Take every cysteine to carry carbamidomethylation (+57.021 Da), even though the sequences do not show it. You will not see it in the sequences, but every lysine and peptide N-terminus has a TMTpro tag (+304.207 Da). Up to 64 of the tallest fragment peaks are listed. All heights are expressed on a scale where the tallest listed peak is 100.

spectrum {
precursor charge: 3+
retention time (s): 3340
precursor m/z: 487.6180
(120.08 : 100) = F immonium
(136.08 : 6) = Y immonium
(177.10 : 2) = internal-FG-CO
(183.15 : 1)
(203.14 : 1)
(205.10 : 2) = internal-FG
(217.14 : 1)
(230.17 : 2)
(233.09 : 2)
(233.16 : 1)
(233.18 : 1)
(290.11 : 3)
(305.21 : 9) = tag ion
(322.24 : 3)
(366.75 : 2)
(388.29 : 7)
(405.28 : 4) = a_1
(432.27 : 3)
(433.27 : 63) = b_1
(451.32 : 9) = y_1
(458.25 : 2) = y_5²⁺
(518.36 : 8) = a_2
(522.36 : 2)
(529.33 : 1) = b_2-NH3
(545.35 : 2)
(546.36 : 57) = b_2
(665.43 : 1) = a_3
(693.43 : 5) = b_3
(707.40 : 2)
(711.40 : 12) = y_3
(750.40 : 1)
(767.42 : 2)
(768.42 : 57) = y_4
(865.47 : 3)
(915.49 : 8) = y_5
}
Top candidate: QIFGD(-h2o)YK
Assignment confidence: likely, 70%
Competing matches: n/a
Precursor neutral mass: 1459.832 Da

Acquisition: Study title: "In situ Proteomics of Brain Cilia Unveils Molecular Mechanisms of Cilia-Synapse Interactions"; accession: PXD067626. The sample was taken from Mus musculus. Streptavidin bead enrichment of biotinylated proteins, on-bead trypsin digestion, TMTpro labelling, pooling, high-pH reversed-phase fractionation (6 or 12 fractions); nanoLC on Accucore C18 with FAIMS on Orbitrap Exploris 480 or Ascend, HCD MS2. Sample conditions: extract: streptavidin-enriched biotinylated proteins; fraction: fraction 9. For digestion, trypsin was used. Ion dissociation was performed by HCD.